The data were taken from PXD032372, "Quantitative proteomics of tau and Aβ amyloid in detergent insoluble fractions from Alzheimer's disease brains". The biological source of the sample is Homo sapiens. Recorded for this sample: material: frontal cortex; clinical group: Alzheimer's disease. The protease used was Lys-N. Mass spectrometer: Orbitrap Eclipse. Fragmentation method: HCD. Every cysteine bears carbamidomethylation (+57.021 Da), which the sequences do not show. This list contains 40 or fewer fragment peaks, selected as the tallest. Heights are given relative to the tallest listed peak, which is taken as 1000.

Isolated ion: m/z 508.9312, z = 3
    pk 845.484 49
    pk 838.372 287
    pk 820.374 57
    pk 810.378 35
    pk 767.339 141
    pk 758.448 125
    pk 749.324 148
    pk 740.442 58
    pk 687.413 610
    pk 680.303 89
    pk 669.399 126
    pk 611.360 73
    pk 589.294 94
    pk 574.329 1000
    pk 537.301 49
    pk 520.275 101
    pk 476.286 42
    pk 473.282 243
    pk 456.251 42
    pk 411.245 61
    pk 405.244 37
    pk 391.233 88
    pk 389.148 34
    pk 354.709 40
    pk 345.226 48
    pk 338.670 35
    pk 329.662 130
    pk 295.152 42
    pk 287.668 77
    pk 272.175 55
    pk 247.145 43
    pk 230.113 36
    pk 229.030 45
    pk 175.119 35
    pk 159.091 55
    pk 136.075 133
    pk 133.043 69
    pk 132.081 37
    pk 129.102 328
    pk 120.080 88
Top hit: KYVECSALTQRGL [confident]
Modifications: only the fixed ones
Elemental formula: C65H109N19O21S
Backbone bonds with an ion: 8 of 12
Organism: Homo sapiens
Measured neutral mass: 1523.772 Da
Order not shown by the fragments: K1-V3, R11-L13
What each peak is: 133.043 is C(cam) immonium | 136.075 is Y immonium | 230.113 is int. TQ | 287.668 is y5^2 | 345.226 is y3 | 389.148 is int. VEC | 391.233 is b3 | 456.251 is y4-NH3 | 473.282 is y4 | 520.275 is b4 | 574.329 is y5 | 669.399 is y6-H2O | 680.303 is b5 | 687.413 is y6 | 740.442 is y7-H2O | 749.324 is b6-H2O | 758.448 is y7 | 767.339 is b6 | 810.378 is a7 | 838.372 is b7 | 845.484 is y8